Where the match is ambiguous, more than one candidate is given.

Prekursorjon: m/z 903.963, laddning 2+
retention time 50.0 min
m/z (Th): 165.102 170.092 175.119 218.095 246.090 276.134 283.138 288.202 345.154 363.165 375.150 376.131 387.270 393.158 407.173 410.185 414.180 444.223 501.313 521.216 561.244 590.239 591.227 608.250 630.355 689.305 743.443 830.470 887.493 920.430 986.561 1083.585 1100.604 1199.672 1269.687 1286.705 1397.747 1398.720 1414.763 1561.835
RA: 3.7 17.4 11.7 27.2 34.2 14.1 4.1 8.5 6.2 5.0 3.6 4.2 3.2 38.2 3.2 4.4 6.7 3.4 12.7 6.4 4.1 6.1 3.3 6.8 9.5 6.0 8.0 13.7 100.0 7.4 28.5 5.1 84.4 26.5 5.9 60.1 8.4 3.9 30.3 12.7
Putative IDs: {"NMFQSVNVGSLENVIR": 0.99}
Mods: none; Chemical formula: C77H127N23O25S; Matched intensity: 93%; Protein match: Eukaryotic translation initiation factor 3 subunit A (NEZAVI_LOCUS12718, A0A9P0HMB6); Species: Nezara viridula; Precursor neutral mass: 1805.911 Da
Assigned peaks: y1+ 175.119, y2+ 288.202, y3+ 387.270, y4+ 501.313, y5+ 630.355, y6+ 743.443, y7+ 830.470, y8+ 887.493, y9+ 986.561, y10+ 1100.604, y11+ 1199.672, y12+ 1286.705, y13+ 1414.763, y14+ 1561.835, b2+ 246.090, b3+ 393.158, b4+ 521.216, b5+ 608.250, b8+ 920.430, y10-NH3+ 1083.585, y12-NH3+ 1269.687, y13-NH3+ 1397.747, b3-H2O+ 375.150, b3-NH3+ 376.131, b5-H2O+ 590.239, b5-NH3+ 591.227, b6-H2O+ 689.305, a2+ 218.095, internal FQ 276.134, internal FQS-H2O 345.154, internal FQS 363.165, internal MFQ 407.173

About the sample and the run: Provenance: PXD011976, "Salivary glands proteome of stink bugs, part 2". The sample analysed here came from Nezara viridula. The sample: material: salivary glands; sex and stage: mature female; extract: soluble protein extract, trypsin digest. The peptides result from digestion with trypsin. The mass spectrometer used for acquisition was Q Exactive Plus.